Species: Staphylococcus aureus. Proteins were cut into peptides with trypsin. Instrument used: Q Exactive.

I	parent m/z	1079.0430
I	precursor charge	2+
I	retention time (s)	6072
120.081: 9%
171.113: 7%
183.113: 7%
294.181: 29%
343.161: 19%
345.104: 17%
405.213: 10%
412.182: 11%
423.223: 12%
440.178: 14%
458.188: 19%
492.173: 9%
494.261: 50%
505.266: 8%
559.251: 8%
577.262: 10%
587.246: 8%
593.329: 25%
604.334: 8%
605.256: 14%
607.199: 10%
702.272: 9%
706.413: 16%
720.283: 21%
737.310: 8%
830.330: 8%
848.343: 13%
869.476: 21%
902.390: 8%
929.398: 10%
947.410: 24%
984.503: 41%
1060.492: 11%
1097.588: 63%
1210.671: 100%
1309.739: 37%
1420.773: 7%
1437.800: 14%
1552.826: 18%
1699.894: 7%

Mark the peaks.
y2 +FK 294.181, y3 +E 423.223, y4 +A 494.261, y5 +V 593.329, y6 +L 706.413, y7 +Y 869.476, y8 +D 984.503, y9 +I 1097.588, y10 +I 1210.671, y11 +V 1309.739, y12 +Q 1437.800, y13 +D 1552.826, y14 +F 1699.894, b2 +LG 171.113, b4 +GD 343.161, b5 +D 458.188, b6 +F 605.256, b7 +D 720.283, b8 +Q 848.343, b9 +V 947.410, b10 +I 1060.492, y3-H2O 405.213, y12-NH3 1420.773, b5-H2O 440.178, b6-H2O 587.246, b7-H2O 702.272, b8-H2O 830.330, b9-H2O 929.398, a6 577.262, internal GGDD 345.104, internal IIDY 505.266, immonium F 120.081

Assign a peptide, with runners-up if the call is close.
LGGDDFDQVIIDYLVAEFK (prob. 99%)